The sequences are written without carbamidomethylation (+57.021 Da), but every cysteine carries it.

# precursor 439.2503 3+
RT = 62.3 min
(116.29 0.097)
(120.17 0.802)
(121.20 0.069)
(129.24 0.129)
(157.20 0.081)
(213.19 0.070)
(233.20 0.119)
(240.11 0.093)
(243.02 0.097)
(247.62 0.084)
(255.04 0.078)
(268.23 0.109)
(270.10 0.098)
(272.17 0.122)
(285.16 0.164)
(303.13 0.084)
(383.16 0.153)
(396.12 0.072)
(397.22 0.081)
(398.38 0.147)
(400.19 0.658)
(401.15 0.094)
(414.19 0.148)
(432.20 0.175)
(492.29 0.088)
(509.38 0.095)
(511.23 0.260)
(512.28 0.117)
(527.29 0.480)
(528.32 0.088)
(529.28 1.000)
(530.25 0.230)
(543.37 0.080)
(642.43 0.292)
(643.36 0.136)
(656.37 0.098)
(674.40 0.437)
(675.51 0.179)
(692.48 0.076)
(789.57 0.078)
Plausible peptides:
- KGVLEFLEQRP | 99%
Modified residues: none
Chemical formula: C60H98N16O17
Calculated monoisotopic mass: 1314.7296 Da
Error: -0.4 ppm
Bonds covered: 7 of 10
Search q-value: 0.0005
Observed mass: 1314.729 Da
Order not fixed by the main ion series: K1-V3, R10-P11
Annotated peaks:
mz,ion
529.28,y4
120.17,imm(F)
400.19,y3
527.29,b5
674.40,b6
642.43,y5
511.23,y4-H2O
530.25,y4 M+1
675.51,b6 M+1
285.16,b3
398.38,b4
643.36,y5 M+1
272.17,y2
268.23,b3-NH3
656.37,b6-H2O
401.15,y3 M+1
528.32,b5 M+1
789.57,y6

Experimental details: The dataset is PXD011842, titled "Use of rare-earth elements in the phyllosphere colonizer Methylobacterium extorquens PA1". The origin of the sample is Methylorubrum extorquens PA1. Recorded for this sample: strain: PA1; material: bacterial cells. Proteolytic enzyme: trypsin. Instrument: Orbitrap Fusion, HCD. Fragments were measured at unit resolution, so match them within 0.5 m/z.